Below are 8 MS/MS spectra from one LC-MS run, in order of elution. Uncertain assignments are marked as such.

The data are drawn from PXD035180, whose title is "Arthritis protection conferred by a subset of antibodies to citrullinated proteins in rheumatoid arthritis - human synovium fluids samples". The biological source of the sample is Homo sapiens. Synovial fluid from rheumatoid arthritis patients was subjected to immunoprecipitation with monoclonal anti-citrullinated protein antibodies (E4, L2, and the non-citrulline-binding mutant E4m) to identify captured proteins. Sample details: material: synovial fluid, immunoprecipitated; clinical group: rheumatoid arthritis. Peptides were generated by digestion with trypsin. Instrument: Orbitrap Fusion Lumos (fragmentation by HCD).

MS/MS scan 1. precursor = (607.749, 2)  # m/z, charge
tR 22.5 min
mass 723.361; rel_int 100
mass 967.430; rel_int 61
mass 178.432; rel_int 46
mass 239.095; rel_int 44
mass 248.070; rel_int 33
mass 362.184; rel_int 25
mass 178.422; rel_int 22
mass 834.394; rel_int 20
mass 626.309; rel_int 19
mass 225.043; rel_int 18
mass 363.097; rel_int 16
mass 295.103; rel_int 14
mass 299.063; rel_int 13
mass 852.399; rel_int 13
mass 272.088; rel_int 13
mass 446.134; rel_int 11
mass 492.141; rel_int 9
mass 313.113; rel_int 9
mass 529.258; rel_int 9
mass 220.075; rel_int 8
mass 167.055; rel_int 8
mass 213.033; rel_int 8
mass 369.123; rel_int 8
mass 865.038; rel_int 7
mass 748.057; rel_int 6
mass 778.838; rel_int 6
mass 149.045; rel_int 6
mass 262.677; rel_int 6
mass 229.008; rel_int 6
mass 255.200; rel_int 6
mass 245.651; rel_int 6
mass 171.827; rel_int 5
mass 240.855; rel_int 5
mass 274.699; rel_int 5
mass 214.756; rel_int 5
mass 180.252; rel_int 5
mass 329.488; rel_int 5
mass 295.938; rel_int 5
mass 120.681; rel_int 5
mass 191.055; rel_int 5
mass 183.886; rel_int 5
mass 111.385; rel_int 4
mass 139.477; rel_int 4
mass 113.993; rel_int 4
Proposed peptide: SC[Carbamidomethyl]DT[Formyl]PPPC[Carbamidomethyl]PR
Posterior probability: 0.90
Peaks accounted for:
  723.36 y6
  967.43 y8
  248.07 b2
  362.18 y6^2
  834.39 y7-H2O
  626.31 y5
  363.10 b3
  852.40 y7
  492.14 b4
  529.26 y4
  220.08 a2

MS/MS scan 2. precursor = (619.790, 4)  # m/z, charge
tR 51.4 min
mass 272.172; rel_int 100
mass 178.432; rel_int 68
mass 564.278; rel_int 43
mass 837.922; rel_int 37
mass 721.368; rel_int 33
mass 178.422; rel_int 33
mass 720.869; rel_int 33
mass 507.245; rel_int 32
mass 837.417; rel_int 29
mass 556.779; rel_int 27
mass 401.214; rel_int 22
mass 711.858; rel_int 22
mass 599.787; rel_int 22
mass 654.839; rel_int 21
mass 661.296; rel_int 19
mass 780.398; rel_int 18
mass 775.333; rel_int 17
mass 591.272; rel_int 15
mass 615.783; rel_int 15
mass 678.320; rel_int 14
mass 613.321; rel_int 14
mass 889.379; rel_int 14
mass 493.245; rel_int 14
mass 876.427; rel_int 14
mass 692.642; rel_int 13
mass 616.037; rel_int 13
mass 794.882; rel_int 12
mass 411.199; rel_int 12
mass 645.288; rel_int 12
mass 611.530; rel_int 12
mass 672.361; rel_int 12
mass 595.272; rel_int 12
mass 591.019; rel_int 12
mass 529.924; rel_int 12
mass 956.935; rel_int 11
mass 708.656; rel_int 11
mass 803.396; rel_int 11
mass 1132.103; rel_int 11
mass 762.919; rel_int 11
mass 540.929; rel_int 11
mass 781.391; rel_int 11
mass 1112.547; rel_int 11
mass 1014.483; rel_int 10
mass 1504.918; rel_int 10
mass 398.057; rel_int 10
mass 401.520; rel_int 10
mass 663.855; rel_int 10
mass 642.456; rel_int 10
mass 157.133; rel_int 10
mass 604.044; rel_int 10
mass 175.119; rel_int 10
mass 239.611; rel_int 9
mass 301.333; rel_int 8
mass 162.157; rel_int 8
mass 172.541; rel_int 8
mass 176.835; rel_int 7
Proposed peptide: DQTIRFDHVITNM[Oxidation]NN[Ammonia-loss]NYEPR
Posterior probability: 0.50
Alternative assignments: DQTIRFDHVITNM[Oxidation]NNN[Ammonia-loss]YEPR [0.20]; DQTIRFDHVITNM[Oxidation]N[Ammonia-loss]NNYEPR [0.10]; anything else [0.20]
Peaks accounted for (best match):
  272.17 y2
  564.28 y4
  721.37 b12^2+i
  720.87 b12^2
  507.25 b8^2
  556.78 b9^2
  401.21 y3
  711.86 b12-H2O^2
  654.84 b11-H2O^2
  661.30 y5-NH3
  775.33 y6
  678.32 y5
  613.32 b10^2
  889.38 y7
  876.43 b7
  692.64 b17^3
  529.92 b13^3
  956.94 b16^2
  1112.55 b9
  175.12 y1

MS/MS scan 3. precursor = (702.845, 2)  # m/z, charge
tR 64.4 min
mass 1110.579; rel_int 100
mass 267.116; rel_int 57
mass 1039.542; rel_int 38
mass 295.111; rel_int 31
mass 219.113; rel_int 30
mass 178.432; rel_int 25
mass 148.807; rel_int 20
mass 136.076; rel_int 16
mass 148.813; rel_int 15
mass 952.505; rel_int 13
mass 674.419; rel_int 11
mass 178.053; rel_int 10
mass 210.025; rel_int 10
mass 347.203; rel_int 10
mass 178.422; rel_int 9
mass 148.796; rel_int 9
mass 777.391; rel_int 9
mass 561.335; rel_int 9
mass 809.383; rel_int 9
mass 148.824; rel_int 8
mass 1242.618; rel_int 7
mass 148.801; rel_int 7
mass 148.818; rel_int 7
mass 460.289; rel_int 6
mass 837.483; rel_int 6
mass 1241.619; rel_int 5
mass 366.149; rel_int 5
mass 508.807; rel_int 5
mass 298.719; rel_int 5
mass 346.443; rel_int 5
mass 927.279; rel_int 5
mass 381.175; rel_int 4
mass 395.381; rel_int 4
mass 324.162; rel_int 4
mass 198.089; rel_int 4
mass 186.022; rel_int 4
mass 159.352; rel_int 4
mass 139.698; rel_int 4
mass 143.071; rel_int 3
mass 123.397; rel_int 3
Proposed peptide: YMASS[Formyl]YLTLTAR
Posterior probability: 0.90
Peaks accounted for:
  1110.58 y10
  267.12 a2
  1039.54 y9
  295.11 b2
  136.08 Y immonium
  952.51 y8
  674.42 y6
  347.20 y3
  561.34 y5
  1242.62 y11+i
  460.29 y4
  837.48 y7
  1241.62 y11
  366.15 b3

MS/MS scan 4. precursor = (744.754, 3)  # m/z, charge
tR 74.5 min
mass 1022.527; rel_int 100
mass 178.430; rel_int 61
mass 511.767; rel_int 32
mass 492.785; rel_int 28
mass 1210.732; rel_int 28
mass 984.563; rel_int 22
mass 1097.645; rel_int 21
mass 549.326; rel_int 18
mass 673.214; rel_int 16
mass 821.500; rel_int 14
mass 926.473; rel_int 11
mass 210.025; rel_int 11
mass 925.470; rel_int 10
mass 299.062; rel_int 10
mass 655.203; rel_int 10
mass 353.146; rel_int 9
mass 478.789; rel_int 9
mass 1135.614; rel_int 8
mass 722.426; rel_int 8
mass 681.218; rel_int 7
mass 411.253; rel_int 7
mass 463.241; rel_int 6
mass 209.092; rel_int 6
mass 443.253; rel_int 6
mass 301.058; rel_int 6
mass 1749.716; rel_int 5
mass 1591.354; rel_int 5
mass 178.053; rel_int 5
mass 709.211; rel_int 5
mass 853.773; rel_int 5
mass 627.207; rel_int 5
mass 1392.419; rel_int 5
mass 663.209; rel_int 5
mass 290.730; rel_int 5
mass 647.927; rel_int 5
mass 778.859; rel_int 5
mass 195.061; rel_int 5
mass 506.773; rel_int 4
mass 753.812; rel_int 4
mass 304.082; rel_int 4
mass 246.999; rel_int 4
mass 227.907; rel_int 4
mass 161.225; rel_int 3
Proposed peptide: GLVRAPQVYILPPPAEQLS[Formyl]R
Posterior probability: 0.35
Alternative assignments: anything else [0.65]
Peaks accounted for:
  1022.53 y9
  511.77 y9^2
  492.79 b9^2
  1210.73 b11
  984.56 b9
  1097.65 b10
  549.33 b10^2
  821.50 b8
  926.47 y8+i
  925.47 y8
  1135.61 y10
  722.43 b7
  411.25 b8^2
  463.24 y8^2

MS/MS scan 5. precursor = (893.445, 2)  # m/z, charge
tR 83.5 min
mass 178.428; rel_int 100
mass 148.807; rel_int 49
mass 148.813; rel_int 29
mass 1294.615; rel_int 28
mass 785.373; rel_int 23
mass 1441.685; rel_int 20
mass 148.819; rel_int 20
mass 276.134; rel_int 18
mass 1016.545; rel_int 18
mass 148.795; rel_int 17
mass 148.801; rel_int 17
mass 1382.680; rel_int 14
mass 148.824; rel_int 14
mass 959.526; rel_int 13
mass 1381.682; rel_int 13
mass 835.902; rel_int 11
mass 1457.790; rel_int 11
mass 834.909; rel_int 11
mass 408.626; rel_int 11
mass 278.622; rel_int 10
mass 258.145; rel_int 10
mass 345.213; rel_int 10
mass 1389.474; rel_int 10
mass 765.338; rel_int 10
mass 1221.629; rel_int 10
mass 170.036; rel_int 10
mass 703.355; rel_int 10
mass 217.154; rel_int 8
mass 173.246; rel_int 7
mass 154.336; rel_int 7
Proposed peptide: SLGFC[Carbamidomethyl]DTTNKGLFQVV
Posterior probability: 0.90
Peaks accounted for:
  1294.62 b12
  785.37 b14^2
  1441.69 b13
  1382.68 y12+i
  1381.68 y12
  834.91 b15^2
  258.15 b3
  345.21 y3
  217.15 y2

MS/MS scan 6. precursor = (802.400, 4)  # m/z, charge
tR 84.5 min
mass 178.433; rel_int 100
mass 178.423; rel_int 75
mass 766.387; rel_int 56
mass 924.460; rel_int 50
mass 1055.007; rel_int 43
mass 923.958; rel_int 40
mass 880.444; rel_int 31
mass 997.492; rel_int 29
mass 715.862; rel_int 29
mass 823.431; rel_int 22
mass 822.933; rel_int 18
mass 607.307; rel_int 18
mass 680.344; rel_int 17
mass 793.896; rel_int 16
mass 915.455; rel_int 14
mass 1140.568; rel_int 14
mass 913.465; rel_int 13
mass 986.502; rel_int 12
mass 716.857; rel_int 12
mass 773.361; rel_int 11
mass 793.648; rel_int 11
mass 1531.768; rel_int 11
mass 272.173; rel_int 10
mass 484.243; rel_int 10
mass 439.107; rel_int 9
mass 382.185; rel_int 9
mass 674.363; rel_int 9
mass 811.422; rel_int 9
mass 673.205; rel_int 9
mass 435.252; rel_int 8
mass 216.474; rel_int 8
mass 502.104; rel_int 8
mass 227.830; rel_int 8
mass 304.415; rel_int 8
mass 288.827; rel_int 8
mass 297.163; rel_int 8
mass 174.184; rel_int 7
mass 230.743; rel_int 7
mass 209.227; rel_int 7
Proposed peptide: QKTGLDSPTGIDFSDITANSFTVHW[Dioxidation]IAPR
Posterior probability: 0.40
Alternative assignments: anything else [0.60]
Peaks accounted for:
  766.39 y13^2
  924.46 b18^2
  1055.01 y18^2
  923.96 y16^2
  880.44 y15^2
  997.49 y17^2
  715.86 y12^2
  823.43 y14^2+i
  822.93 y14^2
  607.31 b12^2
  680.34 y11^2
  915.46 b18-H2O^2
  773.36 b15-NH3^2
  1531.77 y13
  272.17 y2
  484.24 b10-H2O^2
  674.36 y5
  811.42 y6

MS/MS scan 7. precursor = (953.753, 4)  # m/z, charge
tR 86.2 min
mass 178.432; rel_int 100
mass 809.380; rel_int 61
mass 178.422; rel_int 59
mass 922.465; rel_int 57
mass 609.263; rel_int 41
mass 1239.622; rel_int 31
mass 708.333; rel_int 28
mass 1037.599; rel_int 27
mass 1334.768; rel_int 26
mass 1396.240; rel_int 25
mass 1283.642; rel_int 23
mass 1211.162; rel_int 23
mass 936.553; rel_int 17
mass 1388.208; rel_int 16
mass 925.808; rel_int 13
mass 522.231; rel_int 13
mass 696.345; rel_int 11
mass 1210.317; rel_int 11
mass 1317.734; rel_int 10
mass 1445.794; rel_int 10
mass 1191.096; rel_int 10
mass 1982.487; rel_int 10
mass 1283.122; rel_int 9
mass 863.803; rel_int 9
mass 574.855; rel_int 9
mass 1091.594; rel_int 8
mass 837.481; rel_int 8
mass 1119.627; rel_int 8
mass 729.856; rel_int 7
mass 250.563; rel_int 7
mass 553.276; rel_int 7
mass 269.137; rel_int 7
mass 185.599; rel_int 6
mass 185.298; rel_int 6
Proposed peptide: DAPIVNKVVTPLSPPTNLHLEANPDTGVLTVSW[Dioxidation]ER
Posterior probability: 0.40
Alternative assignments: anything else [0.60]
Peaks accounted for:
  809.38 y6
  922.47 y7
  609.26 y4
  1239.62 y22^2
  708.33 y5
  1037.60 b10
  1334.77 b13
  1396.24 b27^2
  1211.16 b23^2
  936.55 b9
  1388.21 y25^2
  925.81 y25^3
  522.23 y3
  696.35 y12^2
  1317.73 b13-NH3
  1191.10 y21^2
  1283.12 y23^2
  837.48 b8

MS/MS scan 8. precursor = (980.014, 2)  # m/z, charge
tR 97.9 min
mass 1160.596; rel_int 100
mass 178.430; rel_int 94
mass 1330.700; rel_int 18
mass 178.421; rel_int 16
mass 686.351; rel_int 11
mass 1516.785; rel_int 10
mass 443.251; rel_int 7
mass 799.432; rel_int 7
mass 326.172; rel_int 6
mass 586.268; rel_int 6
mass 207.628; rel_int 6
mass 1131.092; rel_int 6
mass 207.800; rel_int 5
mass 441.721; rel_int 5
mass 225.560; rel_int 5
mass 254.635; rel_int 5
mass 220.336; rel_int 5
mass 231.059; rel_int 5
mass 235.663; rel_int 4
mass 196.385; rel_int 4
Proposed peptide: ITEVWGIPS[Formyl]PIDTVFTR
Posterior probability: 0.35
Alternative assignments: anything else [0.65]
Peaks accounted for:
  1160.60 y10
  1330.70 y12
  686.35 b6
  1516.79 y13
  443.25 b4
  799.43 b7
  326.17 b3-H2O